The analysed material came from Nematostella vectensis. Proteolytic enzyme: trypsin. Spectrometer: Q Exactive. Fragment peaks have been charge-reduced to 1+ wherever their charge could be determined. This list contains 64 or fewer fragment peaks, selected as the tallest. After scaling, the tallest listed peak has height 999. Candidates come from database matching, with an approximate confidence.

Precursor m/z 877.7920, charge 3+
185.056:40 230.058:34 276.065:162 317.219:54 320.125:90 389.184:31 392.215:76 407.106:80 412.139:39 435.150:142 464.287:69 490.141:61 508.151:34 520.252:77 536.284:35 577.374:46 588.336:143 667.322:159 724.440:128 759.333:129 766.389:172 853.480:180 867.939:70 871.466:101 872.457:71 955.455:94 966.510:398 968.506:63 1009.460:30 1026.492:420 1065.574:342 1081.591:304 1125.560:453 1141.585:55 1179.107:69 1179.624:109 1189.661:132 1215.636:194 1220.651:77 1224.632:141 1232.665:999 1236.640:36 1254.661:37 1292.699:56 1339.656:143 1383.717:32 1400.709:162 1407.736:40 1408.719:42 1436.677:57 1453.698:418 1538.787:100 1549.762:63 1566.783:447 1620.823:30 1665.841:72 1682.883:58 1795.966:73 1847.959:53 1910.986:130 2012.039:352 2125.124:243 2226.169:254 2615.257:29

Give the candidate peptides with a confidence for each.
NC(+57.02)HPHLPVAVVDNLVSLVFNQMK (high, 99%)

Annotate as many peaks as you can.
y3-NH3 = 389.184 | b3 = 412.139 | y4 = 520.252 | y5 = 667.322 | b6 = 759.333 | y6 = 766.389 | b16-H2O++ = 867.939 | b8 = 955.455 | y8 = 966.510 | b9-NH3 = 1009.460 | b9 = 1026.492 | y9 = 1065.574 | b10 = 1125.560 | b11 = 1224.632 | y11 = 1292.699 | b12 = 1339.656 | y12 = 1407.736 | b13-NH3 = 1436.677 | b13 = 1453.698 | a14 = 1538.787 | b14-NH3 = 1549.762 | b14 = 1566.783 | b15 = 1665.841 | b17-H2O = 1847.959

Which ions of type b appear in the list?
b3, b6, b8, b9, b10, b11, b12, b13, b14 and b15.